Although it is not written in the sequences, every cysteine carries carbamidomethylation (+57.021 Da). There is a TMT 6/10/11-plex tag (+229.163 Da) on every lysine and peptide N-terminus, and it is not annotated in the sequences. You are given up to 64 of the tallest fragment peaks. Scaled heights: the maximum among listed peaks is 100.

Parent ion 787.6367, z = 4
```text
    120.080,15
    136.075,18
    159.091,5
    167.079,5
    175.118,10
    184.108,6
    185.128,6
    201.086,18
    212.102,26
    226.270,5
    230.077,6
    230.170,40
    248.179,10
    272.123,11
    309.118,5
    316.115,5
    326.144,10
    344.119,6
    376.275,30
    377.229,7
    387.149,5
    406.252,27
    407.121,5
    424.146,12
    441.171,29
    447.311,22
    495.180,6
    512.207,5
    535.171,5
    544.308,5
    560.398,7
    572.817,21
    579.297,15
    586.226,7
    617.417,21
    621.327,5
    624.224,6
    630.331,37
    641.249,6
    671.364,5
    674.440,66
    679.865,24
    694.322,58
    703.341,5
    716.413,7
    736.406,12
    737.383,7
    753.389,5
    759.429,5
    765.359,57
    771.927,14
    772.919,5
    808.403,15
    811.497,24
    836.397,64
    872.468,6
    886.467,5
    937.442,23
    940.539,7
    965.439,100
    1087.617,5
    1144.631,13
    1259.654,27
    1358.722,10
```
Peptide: FSDDAAEPNNDAEALVN[+0.9840]GFEHGGLAK
ID confidence: very high
Monoisotopic mass: 3146.5198 Da
Error: -0.7 ppm
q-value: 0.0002
Protein match: Protein bicaudal D homolog 2 (BICD2, Q8TD16)
Residues: 285-310
Precursor neutral mass: 3146.518 Da
Ion assignments:
* 376.275 = y1
* 447.311 = y2
* 560.398 = y3
* 617.417 = y4
* 674.440 = y5
* 811.497 = y6
* 406.252 = y6^2
* 940.539 = y7
* 1087.617 = y8
* 544.308 = y8^2
* 1144.631 = y9
* 572.817 = y9^2
* 1259.654 = y10
* 630.331 = y10^2
* 1358.722 = y11
* 679.865 = y11^2
* 736.406 = y12^2
* 771.927 = y13^2
* 579.297 = b3
* 694.322 = b4
* 765.359 = b5
* 836.397 = b6
* 965.439 = b7
* 621.327 = y10-H2O^2
* 808.403 = a6
* 937.442 = a7
* 184.108 = int. PN-CO
* 185.128 = int. AL
* 201.086 = int. AE
* 212.102 = int. PN
* 230.077 = int. ND
* 272.123 = int. AAE
* 316.115 = int. DAE
* 326.144 = int. PNN
* 344.119 = int. NND
* 387.149 = int. DAAE
* 441.171 = int. PNND
* 512.207 = int. PNNDA
* 641.249 = int. PNNDAE
* 120.080 = F immonium
* 230.170 = intact tag

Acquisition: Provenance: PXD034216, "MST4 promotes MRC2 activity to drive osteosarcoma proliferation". Biological source: Homo sapiens. Conditions of this sample: strain: SaOS-2; material: osteosarcoma cells; tmt mix: MST4 overexpression and empty vector control, three replicates each. The proteins underwent trypsin digestion. Note that the data were acquired on Orbitrap Fusion with HCD fragmentation.